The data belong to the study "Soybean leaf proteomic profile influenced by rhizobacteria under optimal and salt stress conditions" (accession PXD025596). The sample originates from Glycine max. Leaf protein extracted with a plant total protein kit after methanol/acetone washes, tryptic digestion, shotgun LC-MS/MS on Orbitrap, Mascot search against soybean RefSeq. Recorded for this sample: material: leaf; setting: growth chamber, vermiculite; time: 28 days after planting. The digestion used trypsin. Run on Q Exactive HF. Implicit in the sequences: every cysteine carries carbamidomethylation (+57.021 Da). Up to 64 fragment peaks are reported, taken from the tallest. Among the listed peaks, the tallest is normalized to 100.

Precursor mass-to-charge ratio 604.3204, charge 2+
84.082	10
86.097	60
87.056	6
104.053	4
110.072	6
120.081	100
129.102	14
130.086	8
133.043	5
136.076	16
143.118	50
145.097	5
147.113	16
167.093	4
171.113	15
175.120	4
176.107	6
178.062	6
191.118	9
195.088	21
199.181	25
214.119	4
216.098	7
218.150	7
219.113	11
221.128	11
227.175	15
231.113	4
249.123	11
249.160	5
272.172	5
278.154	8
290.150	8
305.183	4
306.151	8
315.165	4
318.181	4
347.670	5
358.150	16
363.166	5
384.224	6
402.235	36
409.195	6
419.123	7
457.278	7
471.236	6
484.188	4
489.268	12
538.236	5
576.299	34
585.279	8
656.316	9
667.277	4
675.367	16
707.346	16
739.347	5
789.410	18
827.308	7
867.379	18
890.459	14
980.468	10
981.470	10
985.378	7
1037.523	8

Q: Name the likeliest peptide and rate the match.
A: GIFTNVSSPSAK
Posterior probability: 0.99
Runners-up: none

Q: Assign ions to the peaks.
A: 147.11 (y1); 218.15 (y2); 305.18 (y3); 402.24 (y4); 489.27 (y5); 576.30 (y6); 675.37 (y7); 789.41 (y8); 890.46 (y9); 1037.52 (y10); 171.11 (b2); 318.18 (b3); 129.10 (y1-H2O); 130.09 (y1-NH3); 384.22 (y4-H2O); 143.12 (a2); 214.12 (NV internal); 216.10 (TN internal); 221.13 (FT-CO internal); 231.11 (FT-H2O internal); 249.12 (FT internal); 315.17 (TNV internal); 363.17 (FTN internal); 84.08 (imm(K-NH3)); 86.10 (imm(L/I)); 87.06 (imm(N)); 120.08 (imm(F))
Likely co-fragmented peptide: GHYLNATAGTCEEMMK (3+, m/z 604.93): 195.09 (b2); 278.15 (y2); 358.15 (b3); 409.20 (y3); 471.24 (b4); 538.24 (y4); 585.28 (b5); 656.32 (b6); 667.28 (y5); 827.31 (y6); 985.38 (y8)